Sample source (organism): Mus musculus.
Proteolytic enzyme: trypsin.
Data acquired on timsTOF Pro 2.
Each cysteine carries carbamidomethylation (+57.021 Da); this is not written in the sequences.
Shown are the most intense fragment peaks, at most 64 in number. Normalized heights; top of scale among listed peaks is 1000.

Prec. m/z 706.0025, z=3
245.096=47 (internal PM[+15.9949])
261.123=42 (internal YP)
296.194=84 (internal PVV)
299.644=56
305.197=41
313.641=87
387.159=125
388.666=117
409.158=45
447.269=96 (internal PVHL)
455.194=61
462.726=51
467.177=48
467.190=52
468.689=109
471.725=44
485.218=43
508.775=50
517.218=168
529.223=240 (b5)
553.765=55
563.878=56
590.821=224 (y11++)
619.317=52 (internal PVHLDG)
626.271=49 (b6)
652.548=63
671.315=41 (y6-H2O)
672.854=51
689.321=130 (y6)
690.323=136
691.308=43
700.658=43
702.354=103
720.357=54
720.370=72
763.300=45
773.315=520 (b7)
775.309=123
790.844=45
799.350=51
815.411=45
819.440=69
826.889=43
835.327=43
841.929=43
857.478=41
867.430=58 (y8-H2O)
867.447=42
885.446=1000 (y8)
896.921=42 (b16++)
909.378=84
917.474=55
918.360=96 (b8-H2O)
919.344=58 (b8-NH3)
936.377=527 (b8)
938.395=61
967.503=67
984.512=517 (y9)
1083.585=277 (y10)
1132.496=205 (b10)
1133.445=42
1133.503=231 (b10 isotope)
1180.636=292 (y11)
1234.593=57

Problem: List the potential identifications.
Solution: TPQDSPM[+15.9949]YPVVPVHLDGTF (0.98)

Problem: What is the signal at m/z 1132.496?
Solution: That peak, m/z 1132.496, is b10: the first 10 residues (TPQDSPMYPV), charge 1+.